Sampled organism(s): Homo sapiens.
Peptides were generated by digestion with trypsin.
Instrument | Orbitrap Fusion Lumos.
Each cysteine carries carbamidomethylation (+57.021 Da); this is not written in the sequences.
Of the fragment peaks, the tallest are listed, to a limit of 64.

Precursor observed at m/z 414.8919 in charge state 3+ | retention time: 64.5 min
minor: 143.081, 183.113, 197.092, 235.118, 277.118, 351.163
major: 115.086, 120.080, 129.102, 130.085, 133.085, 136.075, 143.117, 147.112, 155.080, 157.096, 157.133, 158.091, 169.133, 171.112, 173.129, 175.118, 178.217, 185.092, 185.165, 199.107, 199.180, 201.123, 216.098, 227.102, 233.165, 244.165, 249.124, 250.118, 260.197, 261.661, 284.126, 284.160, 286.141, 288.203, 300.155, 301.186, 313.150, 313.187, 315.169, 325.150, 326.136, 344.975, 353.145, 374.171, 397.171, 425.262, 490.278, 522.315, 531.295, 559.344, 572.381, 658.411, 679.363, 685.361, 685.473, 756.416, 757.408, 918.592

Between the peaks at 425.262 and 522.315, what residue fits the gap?
The residue mass of proline (P) is 97.053, which matches the gap of 97.053.

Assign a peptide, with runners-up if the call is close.
1) PEFIAYPHLR	secure

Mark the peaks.
175.12  y1
288.20  y2
425.26  y3
522.32  y4
261.66  y4^2
756.42  y6
227.10  b2
374.17  b3
158.09  y1-NH3
199.11  a2
120.08  F immonium
136.08  Y immonium

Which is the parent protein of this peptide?
Cytochrome c oxidase subunit 6A1, mitochondrial (COX6A1, P12074), residues 69 to 78.

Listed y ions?
y1, y2, y3, y4 and y6.

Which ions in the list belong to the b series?
b2 and b3.

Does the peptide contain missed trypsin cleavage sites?
Zero.